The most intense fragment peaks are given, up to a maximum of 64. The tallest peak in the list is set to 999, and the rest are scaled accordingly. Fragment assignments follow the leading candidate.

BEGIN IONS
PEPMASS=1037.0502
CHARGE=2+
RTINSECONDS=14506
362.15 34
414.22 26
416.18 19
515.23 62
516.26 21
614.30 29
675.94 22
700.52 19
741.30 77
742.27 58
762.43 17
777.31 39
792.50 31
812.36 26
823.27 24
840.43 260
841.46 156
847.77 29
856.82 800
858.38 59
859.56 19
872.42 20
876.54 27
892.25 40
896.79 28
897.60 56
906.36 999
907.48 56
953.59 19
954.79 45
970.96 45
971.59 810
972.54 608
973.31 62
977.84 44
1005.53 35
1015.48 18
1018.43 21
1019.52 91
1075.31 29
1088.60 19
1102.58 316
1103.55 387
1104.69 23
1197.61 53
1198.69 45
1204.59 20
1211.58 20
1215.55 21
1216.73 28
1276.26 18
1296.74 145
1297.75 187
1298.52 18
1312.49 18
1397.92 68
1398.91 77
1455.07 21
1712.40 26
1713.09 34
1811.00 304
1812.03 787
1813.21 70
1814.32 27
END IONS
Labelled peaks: 362.15: y3 +VPF, 777.31: y7, 876.54: y8 +V, 1005.53: y9 +E, 1102.58: y10 +P, 1215.55: y11 +I, 971.59: b7, 1296.74: b10 +PEV, 1397.92: b11 +T, 1811.00: b15, 840.43: b6-18, 953.59: b7-18, 841.46: b6-18 isotope, 972.54: b7 isotope
Peptide matches:
1. [TMT6plex]-LGLSEEIPEVTGQEVPF (firm)
Modifications: a TMT 6/10/11-plex tag on the N-terminus | Precursor mass error: -1.1 ppm | Bonds covered: 8 of 16 | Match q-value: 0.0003 | Precursor neutral mass: 2072.086 Da

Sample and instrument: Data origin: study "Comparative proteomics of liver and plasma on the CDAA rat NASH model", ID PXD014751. Origin (species): Rattus norvegicus. Sample details: strain: Han Wistar (RjHan:WI); time: 12 weeks on diet; diet: CDAA and CSAA animals mixed in one TMT plex. Digested with trypsin. The measurements used Orbitrap Fusion Lumos as the mass spectrometer and CID for fragmentation. Fragment m/z values are accurate only to about 0.5.